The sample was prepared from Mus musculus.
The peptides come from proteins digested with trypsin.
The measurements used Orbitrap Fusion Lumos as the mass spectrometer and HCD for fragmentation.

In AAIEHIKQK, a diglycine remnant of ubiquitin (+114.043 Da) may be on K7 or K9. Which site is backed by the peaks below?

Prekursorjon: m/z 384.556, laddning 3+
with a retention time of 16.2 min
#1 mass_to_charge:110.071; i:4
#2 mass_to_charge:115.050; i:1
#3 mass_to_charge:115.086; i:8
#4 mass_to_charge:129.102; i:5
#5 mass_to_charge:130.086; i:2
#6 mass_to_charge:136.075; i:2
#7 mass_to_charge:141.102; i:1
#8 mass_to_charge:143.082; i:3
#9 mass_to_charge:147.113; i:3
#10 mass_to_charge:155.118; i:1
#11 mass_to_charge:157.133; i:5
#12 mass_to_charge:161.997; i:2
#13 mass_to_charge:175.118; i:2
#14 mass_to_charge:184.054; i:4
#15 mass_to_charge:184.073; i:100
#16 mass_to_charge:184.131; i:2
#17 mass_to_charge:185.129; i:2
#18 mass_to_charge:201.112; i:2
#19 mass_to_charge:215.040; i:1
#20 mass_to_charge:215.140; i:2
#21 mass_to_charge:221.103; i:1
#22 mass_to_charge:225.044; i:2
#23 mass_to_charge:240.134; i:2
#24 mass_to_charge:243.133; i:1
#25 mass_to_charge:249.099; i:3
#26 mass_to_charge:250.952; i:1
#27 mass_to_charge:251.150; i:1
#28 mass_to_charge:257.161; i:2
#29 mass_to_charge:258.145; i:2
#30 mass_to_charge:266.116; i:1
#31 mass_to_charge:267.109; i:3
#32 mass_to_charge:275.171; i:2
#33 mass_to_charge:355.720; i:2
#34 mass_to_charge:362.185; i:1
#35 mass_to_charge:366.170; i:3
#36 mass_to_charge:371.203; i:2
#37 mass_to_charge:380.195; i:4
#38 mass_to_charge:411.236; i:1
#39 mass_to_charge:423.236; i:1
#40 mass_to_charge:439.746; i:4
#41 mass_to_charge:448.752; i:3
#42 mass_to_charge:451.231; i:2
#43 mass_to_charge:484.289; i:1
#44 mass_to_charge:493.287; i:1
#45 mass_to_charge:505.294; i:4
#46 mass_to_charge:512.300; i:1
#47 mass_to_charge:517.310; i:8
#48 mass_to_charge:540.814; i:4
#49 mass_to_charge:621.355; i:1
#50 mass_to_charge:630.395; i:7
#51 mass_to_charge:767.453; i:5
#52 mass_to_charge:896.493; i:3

Result: site K7, AAIEHIK(+114.04)QK. The modification must be on K7, not on K9, to fit y1 at 147.113 and y2 at 275.171.

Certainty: confident, 99%
Fragment ions: 110.071 is immonium H | 115.086 is a2 | 129.102 is y1-H2O | 130.086 is y1-NH3 | 143.082 is b2 | 147.113 is y1 | 257.161 is y2-H2O | 258.145 is y2-NH3 | 275.171 is y2 | 362.185 is IEH-H2O internal | 380.195 is IEH internal | 439.746 is y6-H2O++ | 448.752 is y6++ | 451.231 is AIEH internal | 484.289 is IK(+114.04)Q internal | 493.287 is HIK(+114.04) internal | 505.294 is y7++ | 517.310 is y3 | 540.814 is y8++ | 630.395 is y4 | 767.453 is y5 | 896.493 is y6